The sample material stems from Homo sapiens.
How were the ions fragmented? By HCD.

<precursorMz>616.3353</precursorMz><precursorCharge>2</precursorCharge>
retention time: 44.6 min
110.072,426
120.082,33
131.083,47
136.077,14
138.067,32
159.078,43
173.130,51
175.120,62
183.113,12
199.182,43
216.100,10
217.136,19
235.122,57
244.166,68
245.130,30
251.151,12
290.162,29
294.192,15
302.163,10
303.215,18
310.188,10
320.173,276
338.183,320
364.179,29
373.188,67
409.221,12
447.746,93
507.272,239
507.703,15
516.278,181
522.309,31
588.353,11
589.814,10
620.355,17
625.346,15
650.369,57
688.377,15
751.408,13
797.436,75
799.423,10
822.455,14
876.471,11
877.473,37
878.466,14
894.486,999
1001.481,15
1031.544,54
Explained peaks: y1 (175.120); y3 (409.221); y4 (522.309); y5 (650.369); y6 (797.436); y7 (894.486); y7^2 (447.746); y8 (1031.544); y8^2 (516.278); b3 (338.183); y7-H2O (876.471); y8-H2O^2 (507.272); b2-H2O (183.113); b3-H2O (320.173); a2 (173.130); a3 (310.188); PF-CO internal (217.136); HP internal (235.122); PF internal (245.130); LH internal (251.151); PFQ internal (373.188); H immonium (110.072); F immonium (120.082)
Ranking:
1) SLHPFQISFR (0.99)
Mods: none; Formula: C58H86N16O14; Calculated mass: 1230.6509 Da; Precursor error: +4.1 ppm; Backbone bonds with an ion: 7 of 9; Protein: Bone morphogenetic protein 15 (BMP15, O95972); Protein positions: 292-301; Organism: Homo sapiens